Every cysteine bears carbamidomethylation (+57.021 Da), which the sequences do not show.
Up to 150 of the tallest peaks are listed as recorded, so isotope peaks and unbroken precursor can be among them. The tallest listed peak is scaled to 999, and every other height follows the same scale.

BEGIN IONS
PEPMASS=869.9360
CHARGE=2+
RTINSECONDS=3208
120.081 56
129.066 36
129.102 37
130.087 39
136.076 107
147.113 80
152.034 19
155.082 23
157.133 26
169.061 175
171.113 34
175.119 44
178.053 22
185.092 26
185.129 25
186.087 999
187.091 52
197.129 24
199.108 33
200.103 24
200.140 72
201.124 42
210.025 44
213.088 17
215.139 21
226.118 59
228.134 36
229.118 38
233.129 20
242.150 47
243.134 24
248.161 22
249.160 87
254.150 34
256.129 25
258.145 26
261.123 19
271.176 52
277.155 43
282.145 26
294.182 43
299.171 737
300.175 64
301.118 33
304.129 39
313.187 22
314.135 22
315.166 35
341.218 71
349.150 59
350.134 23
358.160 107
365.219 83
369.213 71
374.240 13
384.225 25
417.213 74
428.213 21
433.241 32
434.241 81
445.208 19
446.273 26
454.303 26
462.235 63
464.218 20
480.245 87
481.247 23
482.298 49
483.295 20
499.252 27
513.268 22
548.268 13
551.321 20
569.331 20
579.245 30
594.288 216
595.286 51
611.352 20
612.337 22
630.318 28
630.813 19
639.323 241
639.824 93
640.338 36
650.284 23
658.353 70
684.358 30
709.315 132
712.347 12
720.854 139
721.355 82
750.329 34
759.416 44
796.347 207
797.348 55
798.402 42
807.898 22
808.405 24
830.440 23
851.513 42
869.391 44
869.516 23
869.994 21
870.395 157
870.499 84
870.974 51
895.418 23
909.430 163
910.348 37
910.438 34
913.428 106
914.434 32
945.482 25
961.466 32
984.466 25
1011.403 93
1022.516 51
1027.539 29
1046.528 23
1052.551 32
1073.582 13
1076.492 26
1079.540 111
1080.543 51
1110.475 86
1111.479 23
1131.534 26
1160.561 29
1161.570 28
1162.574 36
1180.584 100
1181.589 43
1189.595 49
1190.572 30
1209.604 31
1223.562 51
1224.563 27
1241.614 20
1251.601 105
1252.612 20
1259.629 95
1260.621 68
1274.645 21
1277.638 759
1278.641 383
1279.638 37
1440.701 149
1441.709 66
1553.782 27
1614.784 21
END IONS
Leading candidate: GQIYPTGLLSN[+0.9840]NN[+0.9840]AFK
Certainty: 75%
Close rivals: GQIYPTGLLSN[+0.9840]N[+0.9840]NAFK 20%
These differ only in where the modification sits.
Species: Synechocystis sp.
Labelled peaks, taking the likeliest candidate: 186.087: b2 | 1277.638: y12 | 299.171: b3 | 1278.641: y12 M+1 | 639.323: y12++ | 594.288: y5 | 796.347: y7 | 169.061: b2-NH3 | 909.430: y8 | 1440.701: y13 | 720.854: y13++ | 709.315: y6 | 1079.540: y10 | 136.076: imm Y | 1180.584: y11 | 1259.629: b12 | 639.824: y12++ M+1 | 480.245: y4 | 365.219: y3 | 721.355: y13++ M+1 | 434.241: a4 | 147.113: y1 | 369.213: int PTGL | 1441.709: y13 M+1 | 300.175: b3 M+1 | 462.235: b4 | 120.081: imm F | 797.348: y7 M+1 | 187.091: b2 M+1 | 271.176: a3 | 1022.516: y9 | 1080.543: y10 M+1 | 482.298: int PTGLL | 242.150: int QI | 294.182: y2 | 1181.589: y11 M+1 | 277.155: y2-NH3 | 201.124: int LS | 130.087: y1-NH3 | 129.102: y1-H2O | 1279.638: y12 M+2 | 1162.574: y11-H2O | 910.438: y8 M+1 | 171.113: int GL | 199.108: int PT | 630.318: y12-H2O++ | 1553.782: y14 | 282.145: b3-NH3 | 256.129: int PTG | 830.440: b8 | 481.247: y4 M+1 | 1241.614: b12-H2O | 233.129: int YP-CO | 569.331: int PTGLLS | 261.123: int YP | 445.208: b4-NH3 | 712.347: y13-NH3++

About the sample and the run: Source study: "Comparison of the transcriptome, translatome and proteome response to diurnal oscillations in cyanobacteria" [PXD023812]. The sample was prepared from Synechocystis sp. PCC 6803 substr. GT-I. Experimental condition: strain: PCC 6803 substrain GT-I; material: cells; medium: BG-11; setting: turbidostat photobioreactor, artificial day-night light regime, 7% CO2. Digest: trypsin. MS2 spectra: HCD, acquired on Q Exactive HF.